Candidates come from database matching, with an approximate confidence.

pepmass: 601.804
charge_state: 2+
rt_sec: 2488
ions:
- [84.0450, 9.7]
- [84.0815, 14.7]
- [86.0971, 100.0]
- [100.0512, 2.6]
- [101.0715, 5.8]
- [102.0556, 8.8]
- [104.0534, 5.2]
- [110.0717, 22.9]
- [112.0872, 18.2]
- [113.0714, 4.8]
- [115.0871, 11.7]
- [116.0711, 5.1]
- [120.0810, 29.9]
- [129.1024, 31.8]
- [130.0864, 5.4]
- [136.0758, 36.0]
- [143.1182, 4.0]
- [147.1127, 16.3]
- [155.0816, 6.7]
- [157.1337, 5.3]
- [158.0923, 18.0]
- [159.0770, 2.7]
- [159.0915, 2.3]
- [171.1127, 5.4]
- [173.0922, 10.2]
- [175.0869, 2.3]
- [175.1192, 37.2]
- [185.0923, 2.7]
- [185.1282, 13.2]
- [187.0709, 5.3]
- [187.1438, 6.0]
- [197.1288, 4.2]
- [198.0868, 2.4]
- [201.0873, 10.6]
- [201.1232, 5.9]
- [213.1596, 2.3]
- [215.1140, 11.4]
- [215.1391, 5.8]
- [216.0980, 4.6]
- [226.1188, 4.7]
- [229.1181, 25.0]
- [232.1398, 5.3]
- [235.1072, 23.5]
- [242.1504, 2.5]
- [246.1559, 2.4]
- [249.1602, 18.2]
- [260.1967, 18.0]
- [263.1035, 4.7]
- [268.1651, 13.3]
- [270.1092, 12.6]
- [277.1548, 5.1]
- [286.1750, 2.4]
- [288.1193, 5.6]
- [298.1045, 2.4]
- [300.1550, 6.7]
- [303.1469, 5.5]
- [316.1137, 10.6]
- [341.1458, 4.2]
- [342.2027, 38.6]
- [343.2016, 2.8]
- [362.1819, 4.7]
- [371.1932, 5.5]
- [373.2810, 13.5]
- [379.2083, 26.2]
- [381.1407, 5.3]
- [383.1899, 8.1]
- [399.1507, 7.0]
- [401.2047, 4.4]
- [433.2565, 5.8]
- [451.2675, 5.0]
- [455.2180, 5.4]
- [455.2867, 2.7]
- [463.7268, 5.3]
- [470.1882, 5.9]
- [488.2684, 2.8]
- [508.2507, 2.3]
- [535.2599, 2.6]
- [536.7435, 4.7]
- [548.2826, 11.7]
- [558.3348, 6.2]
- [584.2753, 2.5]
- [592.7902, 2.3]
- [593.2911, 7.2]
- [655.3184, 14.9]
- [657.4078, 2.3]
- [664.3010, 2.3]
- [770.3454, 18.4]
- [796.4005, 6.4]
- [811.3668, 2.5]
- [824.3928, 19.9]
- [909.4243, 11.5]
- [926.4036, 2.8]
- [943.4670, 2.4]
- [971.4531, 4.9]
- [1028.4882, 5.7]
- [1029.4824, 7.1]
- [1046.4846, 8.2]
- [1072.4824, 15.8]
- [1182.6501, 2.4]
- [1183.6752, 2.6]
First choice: IYRDFEFGR (confidence 99%)
Intensity explained: 51% | Backbone bonds with an ion: 7 of 8 | Organism: Myxococcus xanthus
Fragment ions: Imm-E-18 = 84.0450; Imm-L/I = 86.0971; Imm-E = 102.0556; Imm-R-17 = 112.0872; Imm-F = 120.0810; Imm-Y = 136.0758; y1-17 = 158.0923; y1 = 175.1192; y2-17 = 215.1140; y2 = 232.1398; int(DF-28) = 235.1072; a2 = 249.1602; int(DF) = 263.1035; b2 = 277.1548; y3-17 = 362.1819; y3 = 379.2083; b3 = 433.2565; y7-17^2 = 455.2180; y7^2 = 463.7268; y4 = 508.2507; y8-17^2 = 536.7435; b4 = 548.2826; p-18^2 = 592.7902; p-17^2 = 593.2911; y5 = 655.3184; y6 = 770.3454; a6 = 796.4005; b6 = 824.3928; y7-17 = 909.4243; a7 = 943.4670; b7 = 971.4531; b8 = 1028.4882; b8 M+1 = 1029.4824; y8-17 = 1072.4824

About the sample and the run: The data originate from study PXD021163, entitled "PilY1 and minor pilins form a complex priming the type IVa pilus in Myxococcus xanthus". The specimen is from Myxococcus xanthus DK 1622. Recorded for this sample: strain: DK1622 derivative. Enzyme: trypsin. Instrument | Q Exactive.